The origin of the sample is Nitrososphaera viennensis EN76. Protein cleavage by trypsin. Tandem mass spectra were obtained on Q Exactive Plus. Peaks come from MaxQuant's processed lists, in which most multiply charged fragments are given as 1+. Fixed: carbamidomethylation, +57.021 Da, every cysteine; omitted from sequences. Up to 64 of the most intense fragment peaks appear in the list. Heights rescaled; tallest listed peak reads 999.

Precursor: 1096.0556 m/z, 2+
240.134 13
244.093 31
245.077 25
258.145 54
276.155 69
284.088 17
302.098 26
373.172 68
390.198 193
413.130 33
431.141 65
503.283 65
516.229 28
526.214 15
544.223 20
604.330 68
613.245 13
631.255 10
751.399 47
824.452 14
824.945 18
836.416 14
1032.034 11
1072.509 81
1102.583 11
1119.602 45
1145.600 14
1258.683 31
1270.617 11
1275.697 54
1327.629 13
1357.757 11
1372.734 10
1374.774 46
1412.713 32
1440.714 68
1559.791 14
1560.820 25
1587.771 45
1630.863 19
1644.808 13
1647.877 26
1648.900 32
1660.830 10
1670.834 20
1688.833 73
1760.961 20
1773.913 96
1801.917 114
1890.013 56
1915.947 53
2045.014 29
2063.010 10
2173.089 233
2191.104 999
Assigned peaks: 2191.104 precursor; 390.198 y3; 1801.917 b16; 1773.913 a16; 1072.509 b9; 1688.833 b15; 276.155 y2; 1440.714 b13; 373.172 y3-NH3; 604.330 y5; 503.283 y4; 431.141 b4; 1890.013 y16; 1275.697 y11; 258.145 y2-H2O; 1915.947 b17; 751.399 y6; 1374.774 y12; 1119.602 y10; 1587.771 b14; 413.130 b4-H2O; 1412.713 a13; 244.093 internal-NE; 1258.683 y11-NH3; 2045.014 b18; 516.229 a5; 1647.877 y14; 302.098 b3; 245.077 internal-DE; 1670.834 b15-H2O; 1760.961 y15; 544.223 b5; 1630.863 y14-NH3; 284.088 b3-H2O; 526.214 b5-H2O; 824.452 y14++; 836.416 b15-NH3++; 1559.791 a14; 613.245 b6-H2O; 1327.629 b12; 1357.757 y12-NH3; 1270.617 b11; 1102.583 y10-NH3; 1660.830 a15; 631.255 b6
Peptide candidates:
- EGDEISWVRPTGIFTINEK | 0.99
Formula: C98H151N25O32
Calculated monoisotopic mass: 2190.0957 Da
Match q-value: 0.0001
Protein match: Putative FAD/NAD(P)-binding oxidoreductase (NVIE_007970, A0A060HP89)
Organism: Nitrososphaera viennensis
Measured neutral mass: 2190.097 Da